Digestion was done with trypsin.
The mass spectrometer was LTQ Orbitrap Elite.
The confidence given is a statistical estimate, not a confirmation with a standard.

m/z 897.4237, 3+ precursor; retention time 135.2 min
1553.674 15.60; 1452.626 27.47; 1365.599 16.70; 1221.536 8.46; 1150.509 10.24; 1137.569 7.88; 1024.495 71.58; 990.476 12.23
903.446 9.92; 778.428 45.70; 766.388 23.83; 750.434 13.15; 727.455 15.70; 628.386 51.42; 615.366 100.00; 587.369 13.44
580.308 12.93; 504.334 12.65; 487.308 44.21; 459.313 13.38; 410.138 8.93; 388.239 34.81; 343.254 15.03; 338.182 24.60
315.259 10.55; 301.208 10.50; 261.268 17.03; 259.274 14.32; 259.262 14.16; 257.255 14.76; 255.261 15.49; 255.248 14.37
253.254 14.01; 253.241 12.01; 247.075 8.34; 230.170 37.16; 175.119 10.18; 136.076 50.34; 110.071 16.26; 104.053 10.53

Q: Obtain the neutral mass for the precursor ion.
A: Evaluating 3 × (m/z − 1.00728) gives 2689.249 Da.

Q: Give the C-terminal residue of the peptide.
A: Residue: arginine (R).

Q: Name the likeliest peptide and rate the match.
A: (+229.16)-ASVQYMDLTSGSAC(+57.02)SHWLEYR (firm, 99%)

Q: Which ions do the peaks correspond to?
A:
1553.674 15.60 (y(13)+); 1452.626 27.47 (y(12)+); 1365.599 16.70 (y(11)+); 1221.536 8.46 (y(9)+); 1150.509 10.24 (y(8)+); 1137.569 7.88 (n/a); 1024.495 71.58 (b(7)+); 990.476 12.23 (y(7)+)
903.446 9.92 (y(6)+); 778.428 45.70 (b(5)+); 766.388 23.83 (y(5)+); 750.434 13.15 (a(5)+); 727.455 15.70 (n/a); 628.386 51.42 (n/a); 615.366 100.00 (b(4)+); 587.369 13.44 (a(4)+)
580.308 12.93 (y(4)+); 504.334 12.65 (n/a); 487.308 44.21 (b(3)+); 459.313 13.38 (a(3)+); 410.138 8.93 (internal YMD); 388.239 34.81 (b(2)+); 343.254 15.03 (n/a); 338.182 24.60 (y(2)+)
315.259 10.55 (n/a); 301.208 10.50 (b(1)+); 261.268 17.03 (n/a); 259.274 14.32 (n/a); 259.262 14.16 (n/a); 257.255 14.76 (n/a); 255.261 15.49 (n/a); 255.248 14.37 (n/a)
253.254 14.01 (n/a); 253.241 12.01 (n/a); 247.075 8.34 (internal MD); 230.170 37.16 (cleaved tag); 175.119 10.18 (y(1)+); 136.076 50.34 (imm. Y); 110.071 16.26 (imm. H); 104.053 10.53 (imm. M)

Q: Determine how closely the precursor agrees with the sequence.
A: We calculate m/z 897.4229, so the error is +0.9 ppm.